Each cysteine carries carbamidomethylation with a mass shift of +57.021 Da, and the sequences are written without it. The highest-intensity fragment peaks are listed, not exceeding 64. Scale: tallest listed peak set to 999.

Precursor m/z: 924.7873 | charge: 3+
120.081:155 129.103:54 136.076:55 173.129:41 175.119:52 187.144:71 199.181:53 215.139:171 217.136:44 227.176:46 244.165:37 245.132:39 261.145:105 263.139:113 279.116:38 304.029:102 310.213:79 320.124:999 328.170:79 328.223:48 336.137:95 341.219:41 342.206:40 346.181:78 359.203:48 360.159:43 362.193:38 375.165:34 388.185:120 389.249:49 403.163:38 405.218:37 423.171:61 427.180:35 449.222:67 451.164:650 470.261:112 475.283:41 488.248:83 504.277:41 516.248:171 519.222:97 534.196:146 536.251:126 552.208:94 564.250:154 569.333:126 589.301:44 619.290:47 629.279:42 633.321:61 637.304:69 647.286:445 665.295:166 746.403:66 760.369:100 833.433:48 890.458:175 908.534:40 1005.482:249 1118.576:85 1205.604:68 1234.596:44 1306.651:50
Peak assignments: y(1) +R 175.119, y(3) +TL 389.249, y(4) +D 504.277, y(5) +E 633.321, y(6) +L 746.403, y(7) +S 833.433, y(8) +G 890.458, y(9) +D 1005.482, y(10) +L 1118.576, y(11) +S 1205.604, y(12) +T 1306.651, b(2) +LL 227.176, b(3) +T 328.223, b(3)-H2O 310.213, a(2) 199.181, imm. Y 136.076
Peptide matches:
* LLTLYGLCSQMGETSLDGSLEDTLR | secure, 99%
Molecular formula: C117H194N30O43S2; Mass error: +1.6 ppm

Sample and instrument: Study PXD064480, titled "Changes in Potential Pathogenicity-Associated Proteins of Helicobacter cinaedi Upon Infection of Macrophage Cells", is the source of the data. Organism: Helicobacter cinaedi CCUG 18818 = ATCC BAA-847. Conditions of this sample: strain: ATCC BAA-847. Protein digestion was performed with trypsin. Acquisition was done on Q Exactive HF.